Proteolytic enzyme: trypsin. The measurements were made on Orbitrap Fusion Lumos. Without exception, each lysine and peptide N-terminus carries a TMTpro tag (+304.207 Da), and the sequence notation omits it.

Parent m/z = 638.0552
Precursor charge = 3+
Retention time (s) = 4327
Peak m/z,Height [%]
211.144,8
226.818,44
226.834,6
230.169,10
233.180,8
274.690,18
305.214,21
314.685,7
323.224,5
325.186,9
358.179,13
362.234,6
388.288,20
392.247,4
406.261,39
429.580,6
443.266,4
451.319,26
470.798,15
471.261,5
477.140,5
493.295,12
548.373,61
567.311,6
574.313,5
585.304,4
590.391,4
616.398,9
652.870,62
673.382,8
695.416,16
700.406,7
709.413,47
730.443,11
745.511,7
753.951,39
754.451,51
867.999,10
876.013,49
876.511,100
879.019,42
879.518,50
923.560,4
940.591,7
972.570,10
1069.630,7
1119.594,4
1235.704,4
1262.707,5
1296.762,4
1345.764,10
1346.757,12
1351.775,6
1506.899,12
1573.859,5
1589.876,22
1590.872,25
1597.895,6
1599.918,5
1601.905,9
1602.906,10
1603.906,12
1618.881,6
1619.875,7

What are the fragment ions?
940.591 [y5]; 470.798 [y5++]; 1069.630 [y6]; 1296.762 [y8]; 1506.899 [y10]; 753.951 [y10++]; 406.261 [b1]; 616.398 [b3]; 730.443 [b4]; 972.570 [b6]; 590.391 [y2-NH3]; 923.560 [y5-NH3]; 305.214 [whole tag]; 754.451 [y10++ iso1]

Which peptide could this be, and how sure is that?
1. TPLNLEVSFKR (confidence 0.99)

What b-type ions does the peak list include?
b1, b3, b4 and b6.